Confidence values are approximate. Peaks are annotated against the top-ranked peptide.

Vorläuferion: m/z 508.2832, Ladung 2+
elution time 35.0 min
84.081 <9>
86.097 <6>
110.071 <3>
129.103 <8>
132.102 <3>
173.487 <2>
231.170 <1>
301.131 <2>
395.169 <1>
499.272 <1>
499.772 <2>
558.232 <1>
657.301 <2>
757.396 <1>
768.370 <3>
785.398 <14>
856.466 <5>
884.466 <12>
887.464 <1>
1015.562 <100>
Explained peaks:
84.08 imm(K-NH3)
86.10 imm(L/I)
110.07 imm(H)
132.10 y(1)+
231.17 y(2)+
395.17 internal-HAGE
499.27 prec-H2O++
499.77 prec-NH3++
757.40 a(7)+
768.37 b(7)-NH3+
785.40 b(7)+
856.47 a(8)+
884.47 b(8)+
887.46 y(8)+
1015.56 prec+
Sequence: KVYHAGEVL, 0.90
Mods: none
Formula: C47H74N12O13
Calculated monoisotopic mass: 1014.5498 Da
Backbone bonds with an ion: 3 of 8
Organism: Homo sapiens
Neutral mass: 1014.552 Da
Residues whose order the peaks leave open: V2-E7

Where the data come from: Sample species: Homo sapiens. Experimental condition: run type: fraction series; strain: SK-N-MC expressing HLA-A*02:01; material: cells; health: Ewing sarcoma; treatment: untreated; extract: HLA class I peptides (bb7.2 immunoprecipitation); fraction: 5. Protease digestion: not performed. For these measurements the instrument was Orbitrap Fusion.